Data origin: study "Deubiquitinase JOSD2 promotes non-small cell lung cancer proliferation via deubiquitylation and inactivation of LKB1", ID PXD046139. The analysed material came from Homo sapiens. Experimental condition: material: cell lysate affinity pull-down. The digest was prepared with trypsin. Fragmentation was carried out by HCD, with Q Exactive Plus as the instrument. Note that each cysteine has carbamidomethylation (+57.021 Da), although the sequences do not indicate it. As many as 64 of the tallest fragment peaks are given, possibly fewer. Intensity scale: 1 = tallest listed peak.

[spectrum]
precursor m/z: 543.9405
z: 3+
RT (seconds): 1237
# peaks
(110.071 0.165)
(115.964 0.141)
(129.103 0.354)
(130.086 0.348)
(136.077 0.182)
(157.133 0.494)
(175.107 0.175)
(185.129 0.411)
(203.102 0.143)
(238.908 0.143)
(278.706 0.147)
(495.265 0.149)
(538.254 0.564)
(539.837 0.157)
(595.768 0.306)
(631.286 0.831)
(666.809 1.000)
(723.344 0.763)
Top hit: ALLAAN[+0.9840]EEEDREIR (good)
Modifications: deamidation on N6
Molecular formula: C67H112N20O27
Precursor mass error: -0.6 ppm
Cleavages seen: 5 of 13
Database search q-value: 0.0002
Protein: Nucleolar MIF4G domain-containing protein 1 (NOM1, Q5C9Z4)
Explained peaks: 666.809 [y11²⁺] | 631.286 [y10²⁺] | 723.344 [y12²⁺] | 538.254 [y8²⁺] | 157.133 [a2] | 185.129 [b2] | 595.768 [y9²⁺]